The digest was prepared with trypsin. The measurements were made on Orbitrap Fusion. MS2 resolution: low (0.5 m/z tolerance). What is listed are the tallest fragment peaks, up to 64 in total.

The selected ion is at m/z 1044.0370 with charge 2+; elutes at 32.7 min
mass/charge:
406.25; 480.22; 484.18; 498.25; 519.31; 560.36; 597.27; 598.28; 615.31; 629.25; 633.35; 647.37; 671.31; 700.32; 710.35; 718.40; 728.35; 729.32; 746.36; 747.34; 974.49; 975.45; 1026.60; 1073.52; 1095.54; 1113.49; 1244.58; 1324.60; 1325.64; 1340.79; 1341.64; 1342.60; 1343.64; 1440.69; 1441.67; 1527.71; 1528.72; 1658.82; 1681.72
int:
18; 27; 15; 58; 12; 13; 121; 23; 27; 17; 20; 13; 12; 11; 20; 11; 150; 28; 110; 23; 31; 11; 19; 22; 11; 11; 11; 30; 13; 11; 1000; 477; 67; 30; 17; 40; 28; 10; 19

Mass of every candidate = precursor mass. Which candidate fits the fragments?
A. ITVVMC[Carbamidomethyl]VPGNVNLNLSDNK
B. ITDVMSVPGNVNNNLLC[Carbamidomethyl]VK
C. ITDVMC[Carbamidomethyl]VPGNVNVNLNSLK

B, namely ITDVMSVPGNVNNNLLC[Carbamidomethyl]VK.

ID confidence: 99%
Fragment matches:
406.25  y3
519.31  y4
974.49  y8
1073.52  y9
1341.64  y12
1440.69  y13
1527.71  y14
1113.49  b11
615.31  y5-NH3
629.25  b6-H2O
1095.54  b11-H2O
728.35  b7-H2O or y6-H2O
746.36  b7 or y6
975.45  y8 iso1
1342.60  y12 iso1
1441.67  y13 iso1
1528.72  y14 iso1